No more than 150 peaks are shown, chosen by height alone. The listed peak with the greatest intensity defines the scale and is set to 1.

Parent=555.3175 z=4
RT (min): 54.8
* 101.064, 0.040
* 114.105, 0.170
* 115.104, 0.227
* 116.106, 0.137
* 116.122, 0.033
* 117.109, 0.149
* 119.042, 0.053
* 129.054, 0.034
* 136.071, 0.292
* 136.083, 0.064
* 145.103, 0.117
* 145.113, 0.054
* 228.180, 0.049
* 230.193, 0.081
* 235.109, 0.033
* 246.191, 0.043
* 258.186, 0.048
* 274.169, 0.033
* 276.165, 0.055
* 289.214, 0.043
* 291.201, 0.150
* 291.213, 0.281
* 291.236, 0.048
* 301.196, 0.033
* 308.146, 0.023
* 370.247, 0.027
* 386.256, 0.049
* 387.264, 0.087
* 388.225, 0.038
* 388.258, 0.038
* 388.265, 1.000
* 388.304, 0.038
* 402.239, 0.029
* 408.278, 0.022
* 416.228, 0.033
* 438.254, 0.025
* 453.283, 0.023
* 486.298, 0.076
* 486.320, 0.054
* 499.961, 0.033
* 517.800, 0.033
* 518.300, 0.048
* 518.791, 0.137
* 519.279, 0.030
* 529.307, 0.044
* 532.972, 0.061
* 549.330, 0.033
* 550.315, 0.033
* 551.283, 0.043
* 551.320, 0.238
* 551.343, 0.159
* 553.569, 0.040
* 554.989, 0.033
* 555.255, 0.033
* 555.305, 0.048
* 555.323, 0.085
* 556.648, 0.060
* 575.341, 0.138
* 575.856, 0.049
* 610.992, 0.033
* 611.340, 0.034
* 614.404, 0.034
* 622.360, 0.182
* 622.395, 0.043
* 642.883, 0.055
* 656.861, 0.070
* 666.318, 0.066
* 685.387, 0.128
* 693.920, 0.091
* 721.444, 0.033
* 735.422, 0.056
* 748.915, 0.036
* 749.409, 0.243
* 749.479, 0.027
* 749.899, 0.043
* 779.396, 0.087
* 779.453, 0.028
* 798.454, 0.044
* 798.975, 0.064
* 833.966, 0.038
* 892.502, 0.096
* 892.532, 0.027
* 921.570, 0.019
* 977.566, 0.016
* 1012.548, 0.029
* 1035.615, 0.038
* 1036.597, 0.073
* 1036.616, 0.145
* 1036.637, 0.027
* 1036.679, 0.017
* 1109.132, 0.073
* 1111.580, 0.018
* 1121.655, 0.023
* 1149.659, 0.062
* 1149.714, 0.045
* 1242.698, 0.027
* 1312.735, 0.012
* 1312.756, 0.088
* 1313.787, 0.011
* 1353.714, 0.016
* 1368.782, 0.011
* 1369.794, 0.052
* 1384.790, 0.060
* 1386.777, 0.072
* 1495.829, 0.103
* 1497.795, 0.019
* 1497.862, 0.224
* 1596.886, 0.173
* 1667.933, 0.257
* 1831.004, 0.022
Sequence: (itraq4)-LIDK(itraq4)YDLYGQVAYPK(itraq4) - 99%
Modifications: an iTRAQ 4-plex tag on the N-terminus, an iTRAQ 4-plex tag on K4 and an iTRAQ 4-plex tag on K15 | Formula: C97[13C]9H164N21[15N]3O27 | Theoretical neutral mass: 2217.2411 Da | Precursor error: -0.1 ppm | Explained intensity: 48% | Cleavages seen: 11 of 14 | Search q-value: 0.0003 | Protein match: Sucrose-phosphate synthase 1 (SPS1, Q94BT0) | Protein positions: 537-551 | Neutral mass: 2217.241 Da | Order taken from the database: L1-D3, K4-Y5
Interpreted peaks:
y1 +K(itraq4): 291.213
y2 +P: 388.265
y3 +Y: 551.320
y3++: 276.165
y4 +A: 622.360
y5 +V: 721.444
b3 +(itraq4)-LID: 486.298
b5 +K(itraq4)Y: 921.570
b6 +D: 1036.597
b6++: 518.791
b7 +L: 1149.659
b7++: 575.341
b8 +Y: 1312.735
b8++: 656.861
b9++ +G: 685.387
b10 +Q: 1497.795
b10++: 749.409
b11 +V: 1596.886
b12 +A: 1667.933
b13 +Y: 1831.004
a1: 230.193
int. DK(itraq4)YD: 666.318
reporter: 114.105
reporter: 115.104
reporter: 116.106
reporter: 116.122
reporter: 117.109

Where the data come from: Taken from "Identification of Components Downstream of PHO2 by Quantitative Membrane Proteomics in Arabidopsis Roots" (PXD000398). Sample species: Arabidopsis thaliana. Sample details: material: root; fraction: SCX fraction 48. Proteins were proteolysed with trypsin. Acquisition instrument: TripleTOF 5600.